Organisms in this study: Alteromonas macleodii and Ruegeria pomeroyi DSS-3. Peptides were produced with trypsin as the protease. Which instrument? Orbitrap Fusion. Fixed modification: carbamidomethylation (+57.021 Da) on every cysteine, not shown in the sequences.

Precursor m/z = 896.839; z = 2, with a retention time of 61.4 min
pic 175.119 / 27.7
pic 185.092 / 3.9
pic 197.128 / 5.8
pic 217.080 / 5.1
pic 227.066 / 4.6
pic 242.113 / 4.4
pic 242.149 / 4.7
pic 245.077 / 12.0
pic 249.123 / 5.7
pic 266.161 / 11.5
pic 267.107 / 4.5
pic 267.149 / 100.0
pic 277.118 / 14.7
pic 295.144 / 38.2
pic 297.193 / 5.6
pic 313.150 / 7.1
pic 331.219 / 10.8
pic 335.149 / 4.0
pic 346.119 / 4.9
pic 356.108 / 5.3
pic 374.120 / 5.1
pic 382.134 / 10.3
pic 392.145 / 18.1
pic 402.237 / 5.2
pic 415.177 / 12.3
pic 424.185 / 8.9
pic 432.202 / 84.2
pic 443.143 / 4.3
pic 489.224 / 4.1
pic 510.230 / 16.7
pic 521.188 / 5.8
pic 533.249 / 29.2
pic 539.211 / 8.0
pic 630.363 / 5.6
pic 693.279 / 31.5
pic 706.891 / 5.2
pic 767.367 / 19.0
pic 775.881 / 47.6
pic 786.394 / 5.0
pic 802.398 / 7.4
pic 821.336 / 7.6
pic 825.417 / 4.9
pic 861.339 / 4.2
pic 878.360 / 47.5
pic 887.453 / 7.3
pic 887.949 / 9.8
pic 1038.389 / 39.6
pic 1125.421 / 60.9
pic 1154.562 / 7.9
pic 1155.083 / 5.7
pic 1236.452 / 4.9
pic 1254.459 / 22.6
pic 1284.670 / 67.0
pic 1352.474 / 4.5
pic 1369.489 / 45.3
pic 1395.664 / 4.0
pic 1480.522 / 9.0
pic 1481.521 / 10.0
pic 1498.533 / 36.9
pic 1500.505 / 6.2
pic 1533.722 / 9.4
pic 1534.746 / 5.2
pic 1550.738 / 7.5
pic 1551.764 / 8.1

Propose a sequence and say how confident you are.
FFEDESCGQCTPCR [very high]

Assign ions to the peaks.
- y1, 175.119
- internal-ES, 217.080
- internal-ED-H2O, 227.066
- internal-ED, 245.077
- internal-FE-CO, 249.123
- a2, 267.149
- internal-FE, 277.118
- b2, 295.144
- y2, 335.149
- internal-CGQ, 346.119
- internal-EDE-H2O, 356.108
- internal-EDE, 374.120
- internal-FED, 392.145
- y3-NH3, 415.177
- b3, 424.185
- y3, 432.202
- internal-FEDE, 521.188
- y4, 533.249
- b4, 539.211
- y5, 693.279
- y6, 821.336
- y7-NH3, 861.339
- y7, 878.360
- y8, 1038.389
- y9, 1125.421
- y10-H2O, 1236.452
- y10, 1254.459
- y11-NH3, 1352.474
- y11, 1369.489
- y12-H2O, 1480.522
- y12-H2O+i, 1481.521
- y12, 1498.533